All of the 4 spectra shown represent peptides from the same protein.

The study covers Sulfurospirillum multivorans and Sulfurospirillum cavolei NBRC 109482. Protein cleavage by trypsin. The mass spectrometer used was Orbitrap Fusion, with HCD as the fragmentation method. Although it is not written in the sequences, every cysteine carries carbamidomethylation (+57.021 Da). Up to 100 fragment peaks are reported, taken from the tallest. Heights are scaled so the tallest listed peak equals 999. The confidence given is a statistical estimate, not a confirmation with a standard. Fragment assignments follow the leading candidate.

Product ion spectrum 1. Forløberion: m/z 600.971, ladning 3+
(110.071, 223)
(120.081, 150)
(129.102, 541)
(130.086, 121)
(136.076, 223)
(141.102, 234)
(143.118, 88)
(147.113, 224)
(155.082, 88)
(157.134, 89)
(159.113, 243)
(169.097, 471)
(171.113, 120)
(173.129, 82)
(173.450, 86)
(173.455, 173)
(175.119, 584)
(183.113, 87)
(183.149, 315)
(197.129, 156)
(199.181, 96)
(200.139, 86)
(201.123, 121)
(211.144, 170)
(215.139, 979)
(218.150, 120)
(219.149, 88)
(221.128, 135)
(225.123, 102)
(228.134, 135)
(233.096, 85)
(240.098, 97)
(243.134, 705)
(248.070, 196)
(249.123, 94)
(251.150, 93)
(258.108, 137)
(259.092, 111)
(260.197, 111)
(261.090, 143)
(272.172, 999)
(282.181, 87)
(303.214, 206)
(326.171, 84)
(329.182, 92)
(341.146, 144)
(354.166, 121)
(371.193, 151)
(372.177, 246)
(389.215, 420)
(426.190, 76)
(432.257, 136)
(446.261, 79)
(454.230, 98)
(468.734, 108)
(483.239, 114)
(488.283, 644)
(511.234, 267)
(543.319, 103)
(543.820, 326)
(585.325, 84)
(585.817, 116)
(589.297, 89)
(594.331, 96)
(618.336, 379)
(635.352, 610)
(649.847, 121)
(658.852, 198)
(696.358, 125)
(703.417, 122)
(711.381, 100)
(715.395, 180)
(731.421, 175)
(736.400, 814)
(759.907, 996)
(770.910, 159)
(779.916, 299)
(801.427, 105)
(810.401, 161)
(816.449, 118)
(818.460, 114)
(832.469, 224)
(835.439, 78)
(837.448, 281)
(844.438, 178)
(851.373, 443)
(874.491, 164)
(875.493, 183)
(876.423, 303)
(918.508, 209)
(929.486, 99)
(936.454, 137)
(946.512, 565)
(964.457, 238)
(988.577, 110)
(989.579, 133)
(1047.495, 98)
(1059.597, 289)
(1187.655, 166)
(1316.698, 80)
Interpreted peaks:
immonium H 110.071
immonium F 120.081
y1 175.119
a2 233.096
b2 261.090
internal NLT 329.182
internal PEN 341.146
y3 389.215
b7^2 426.190
internal PENL 454.230
a4 483.239
y4 488.283
b4 511.234
y5 635.352
y6 736.400
y13^2 770.910
y14^2 835.439
y7 837.448
b7 851.373
b8 964.457
b9-H2O 1047.495
Assignment: MELHPENLTTFVVDR
Assignment confidence: almost certain
Also possible: -
Looks chimeric with: LEELEQINTLWEKR, charge 3, m/z 600.99; its peaks: b2 243.134, y2 303.214, b3 372.177, y3 432.257, y4 618.336, y5 731.421, y6 832.469, y7 946.512, y8 1059.597, y9 1187.655, y10 1316.698

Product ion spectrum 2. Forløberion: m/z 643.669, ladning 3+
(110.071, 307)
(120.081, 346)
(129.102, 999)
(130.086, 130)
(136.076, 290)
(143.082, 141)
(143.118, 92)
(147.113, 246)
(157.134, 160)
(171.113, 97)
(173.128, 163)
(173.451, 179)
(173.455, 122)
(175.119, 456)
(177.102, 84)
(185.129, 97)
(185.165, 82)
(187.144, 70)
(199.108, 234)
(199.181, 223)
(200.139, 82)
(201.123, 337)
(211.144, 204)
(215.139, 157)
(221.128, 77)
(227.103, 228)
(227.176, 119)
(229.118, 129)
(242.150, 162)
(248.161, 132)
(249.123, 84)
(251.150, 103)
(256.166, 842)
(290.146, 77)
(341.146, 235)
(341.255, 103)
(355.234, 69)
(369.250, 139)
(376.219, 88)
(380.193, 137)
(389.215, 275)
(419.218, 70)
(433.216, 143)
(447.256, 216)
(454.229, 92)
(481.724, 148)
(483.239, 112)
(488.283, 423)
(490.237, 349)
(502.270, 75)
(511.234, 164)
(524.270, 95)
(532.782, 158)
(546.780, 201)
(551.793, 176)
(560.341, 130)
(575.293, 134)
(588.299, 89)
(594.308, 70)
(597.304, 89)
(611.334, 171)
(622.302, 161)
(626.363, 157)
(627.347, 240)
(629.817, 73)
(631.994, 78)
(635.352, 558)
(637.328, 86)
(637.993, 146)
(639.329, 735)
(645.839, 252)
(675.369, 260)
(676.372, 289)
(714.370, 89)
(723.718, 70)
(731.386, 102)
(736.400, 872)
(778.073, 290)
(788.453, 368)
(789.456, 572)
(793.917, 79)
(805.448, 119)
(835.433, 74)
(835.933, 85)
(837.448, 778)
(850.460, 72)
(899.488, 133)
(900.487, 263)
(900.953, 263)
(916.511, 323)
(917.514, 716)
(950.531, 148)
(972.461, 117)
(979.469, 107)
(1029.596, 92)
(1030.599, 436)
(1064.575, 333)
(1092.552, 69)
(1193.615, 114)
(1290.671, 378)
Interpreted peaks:
immonium H 110.071
immonium F 120.081
y1 175.119
y2 290.146
internal PEN 341.146
internal ELH 380.193
y3 389.215
b7^2 433.216
internal PENL 454.229
b8-NH3^2 481.724
y4 488.283
b8^2 490.237
b4 502.270
internal MELH 511.234
b9^2 546.780
b10-H2O^2 588.299
b10^2 597.304
a5 611.334
b5-NH3 622.302
y5 635.352
y11-NH3^2 637.328
p-NH3^3 637.993
b5 639.329
y11^2 645.839
y12^2 714.370
y6 736.400
y14^2 835.433
y14^2 iso1 835.933
y7 837.448
y15^2 900.953
y8 950.531
b8 979.469
y9 1064.575
b9 1092.552
y11 1290.671
Assignment: KMELHPENLTTFVVDR
Assignment confidence: almost certain
Also possible: -

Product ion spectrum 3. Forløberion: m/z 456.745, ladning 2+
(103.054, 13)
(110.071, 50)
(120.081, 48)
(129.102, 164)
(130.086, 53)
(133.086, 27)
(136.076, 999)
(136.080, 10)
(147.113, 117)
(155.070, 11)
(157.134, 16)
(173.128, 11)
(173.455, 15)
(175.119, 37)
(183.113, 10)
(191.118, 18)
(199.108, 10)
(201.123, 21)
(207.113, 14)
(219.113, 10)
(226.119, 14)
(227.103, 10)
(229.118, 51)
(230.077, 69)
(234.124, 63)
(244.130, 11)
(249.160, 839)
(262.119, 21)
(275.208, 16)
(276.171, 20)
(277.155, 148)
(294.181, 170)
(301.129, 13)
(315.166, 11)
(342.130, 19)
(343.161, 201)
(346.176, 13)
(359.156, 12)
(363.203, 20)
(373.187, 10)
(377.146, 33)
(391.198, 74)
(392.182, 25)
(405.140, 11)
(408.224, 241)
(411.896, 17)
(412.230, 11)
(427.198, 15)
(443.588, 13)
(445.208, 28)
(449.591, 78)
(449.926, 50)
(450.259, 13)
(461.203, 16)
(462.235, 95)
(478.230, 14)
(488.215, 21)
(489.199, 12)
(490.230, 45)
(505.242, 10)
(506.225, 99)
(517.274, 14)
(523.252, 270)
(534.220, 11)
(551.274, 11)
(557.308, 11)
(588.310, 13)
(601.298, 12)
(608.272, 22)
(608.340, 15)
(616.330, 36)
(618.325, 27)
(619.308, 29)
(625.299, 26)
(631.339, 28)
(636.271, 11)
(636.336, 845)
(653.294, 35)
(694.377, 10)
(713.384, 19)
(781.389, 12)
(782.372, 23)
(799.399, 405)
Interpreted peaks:
immonium F 120.081
y1-H2O 129.102
y1-NH3 130.086
immonium Y 136.076
y1 147.113
internal LD-CO 201.123
internal LD 229.118
internal DN 230.077
internal NF-CO 234.124
a2 249.160
internal NF 262.119
y2-H2O 276.171
b2 277.155
y2 294.181
internal LDN 343.161
internal DNF 377.146
y3-NH3 391.198
internal YLD 392.182
y3 408.224
internal LDNF 490.230
y4-H2O 505.242
y4-NH3 506.225
y4 523.252
b5-H2O 601.298
y5-H2O 618.325
b5 619.308
y5 636.336
y6-H2O 781.389
y6-NH3 782.372
y6 799.399
Assignment: LYLDNFK
Assignment confidence: almost certain
Also possible: -

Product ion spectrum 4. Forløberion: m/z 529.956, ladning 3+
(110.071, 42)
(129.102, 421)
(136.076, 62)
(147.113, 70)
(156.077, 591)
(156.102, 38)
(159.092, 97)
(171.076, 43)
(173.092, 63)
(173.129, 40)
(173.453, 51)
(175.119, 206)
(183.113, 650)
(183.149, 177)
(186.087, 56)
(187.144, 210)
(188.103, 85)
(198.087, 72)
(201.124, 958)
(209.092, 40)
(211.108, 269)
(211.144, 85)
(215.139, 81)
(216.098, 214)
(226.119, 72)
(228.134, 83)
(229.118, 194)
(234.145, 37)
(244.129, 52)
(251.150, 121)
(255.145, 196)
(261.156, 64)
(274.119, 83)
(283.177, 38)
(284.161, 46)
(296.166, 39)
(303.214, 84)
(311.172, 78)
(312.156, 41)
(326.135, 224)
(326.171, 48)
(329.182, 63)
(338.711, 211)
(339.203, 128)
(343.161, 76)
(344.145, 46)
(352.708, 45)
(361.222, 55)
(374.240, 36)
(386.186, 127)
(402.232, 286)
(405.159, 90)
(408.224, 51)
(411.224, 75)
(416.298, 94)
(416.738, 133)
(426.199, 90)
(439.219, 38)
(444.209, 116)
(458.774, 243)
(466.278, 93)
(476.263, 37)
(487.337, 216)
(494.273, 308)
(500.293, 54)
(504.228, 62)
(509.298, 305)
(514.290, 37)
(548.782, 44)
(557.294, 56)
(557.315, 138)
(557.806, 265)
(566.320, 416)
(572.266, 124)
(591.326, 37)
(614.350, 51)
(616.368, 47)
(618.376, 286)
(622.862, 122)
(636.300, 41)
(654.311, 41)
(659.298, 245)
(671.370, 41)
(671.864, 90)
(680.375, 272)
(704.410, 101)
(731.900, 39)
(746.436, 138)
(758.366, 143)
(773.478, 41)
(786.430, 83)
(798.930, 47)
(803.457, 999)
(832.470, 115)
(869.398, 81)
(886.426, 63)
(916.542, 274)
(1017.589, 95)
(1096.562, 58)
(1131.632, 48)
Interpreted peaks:
y1 175.119
internal GQ 186.087
internal TL-CO 187.144
internal NT-CO 188.103
internal NT-H2O 198.087
a2 201.124
b2-H2O 211.108
internal TL 215.139
internal NT 216.098
internal LN 228.134
b2 229.118
y2 303.214
internal LNT-H2O 311.172
b3-H2O 326.135
internal LNT 329.182
internal DLN 343.161
b3 344.145
y7^2 402.232
y3 416.298
b4-H2O 439.219
internal DLNT 444.209
y8^2 458.774
y4 487.337
y9-H2O^2 500.293
y9^2 509.298
y10-H2O^2 557.315
y10-NH3^2 557.806
y10^2 566.320
y11-NH3^2 614.350
y5 618.376
y11^2 622.862
b6-H2O 654.311
y12-H2O^2 671.370
y12-NH3^2 671.864
y12^2 680.375
y6 746.436
y7-NH3 786.430
y7 803.457
y8 916.542
y9 1017.589
y10 1131.632
Assignment: EVDLNTLGQMALKR
Assignment confidence: almost certain
Also possible: -

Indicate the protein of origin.
Cyclic dehypoxanthine futalosine synthase (mqnC, A0AA86AMJ4, Sulfurospirillum multivorans).

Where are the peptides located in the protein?
EVDLNTLGQMALKR (15-28), KMELHPENLTTFVVDR (29-44), MELHPENLTTFVVDR (30-44), LYLDNFK (269-275).

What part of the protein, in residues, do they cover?
Covered residues: 37/349 (11%).